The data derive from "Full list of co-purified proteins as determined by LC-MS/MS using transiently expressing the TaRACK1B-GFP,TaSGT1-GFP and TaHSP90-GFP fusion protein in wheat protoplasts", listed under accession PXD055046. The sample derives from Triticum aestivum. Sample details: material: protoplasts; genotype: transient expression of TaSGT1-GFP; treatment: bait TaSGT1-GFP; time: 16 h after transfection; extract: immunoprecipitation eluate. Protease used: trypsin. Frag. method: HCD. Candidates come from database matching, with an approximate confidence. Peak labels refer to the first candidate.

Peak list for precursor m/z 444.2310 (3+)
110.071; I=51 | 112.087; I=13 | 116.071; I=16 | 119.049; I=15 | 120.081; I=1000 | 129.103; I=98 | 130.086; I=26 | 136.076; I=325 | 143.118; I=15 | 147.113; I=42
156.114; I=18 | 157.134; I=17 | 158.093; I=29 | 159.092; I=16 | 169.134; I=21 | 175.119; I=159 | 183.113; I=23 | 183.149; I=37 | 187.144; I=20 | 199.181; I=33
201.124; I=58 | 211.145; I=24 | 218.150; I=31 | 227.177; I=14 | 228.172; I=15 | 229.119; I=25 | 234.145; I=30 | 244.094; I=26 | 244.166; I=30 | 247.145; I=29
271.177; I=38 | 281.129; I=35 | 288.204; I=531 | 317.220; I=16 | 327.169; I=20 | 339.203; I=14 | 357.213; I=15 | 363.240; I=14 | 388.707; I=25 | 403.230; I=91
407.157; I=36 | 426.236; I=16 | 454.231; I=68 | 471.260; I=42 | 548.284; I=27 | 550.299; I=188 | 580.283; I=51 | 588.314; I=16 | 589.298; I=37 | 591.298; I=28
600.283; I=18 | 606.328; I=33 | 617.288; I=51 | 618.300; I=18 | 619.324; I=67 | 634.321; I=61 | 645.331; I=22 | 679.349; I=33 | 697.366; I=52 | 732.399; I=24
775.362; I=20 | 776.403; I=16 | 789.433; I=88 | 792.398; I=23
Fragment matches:
- y1 +R, 175.119
- y2 +I, 288.204
- y3 +D, 403.230
- y4 +F, 550.299
- y5 +F, 697.366
- b2 +KV, 228.172
- b3 +E, 357.213
- b4 +N, 471.260
- b5 +Y, 634.321
- y1-NH3, 158.093
- y2-NH3, 271.177
- y5-H2O, 679.349
- b2-NH3, 211.145
- b3-H2O, 339.203
- b4-NH3, 454.231
- b5-NH3, 617.288
- a5, 606.328
- int VE-CO, 201.124
- int VE, 229.119
- int EN, 244.094
- int ENY, 407.157
- immonium R-NH3, 112.087
- immonium F, 120.081
- immonium Y, 136.076
Sequences that fit:
1. KVENYFFDIR | 99%
Molecular formula: C63H91N15O17
Calculated monoisotopic mass: 1329.6717 Da
Explained intensity: 72%
Backbone bonds with an ion: 8 of 9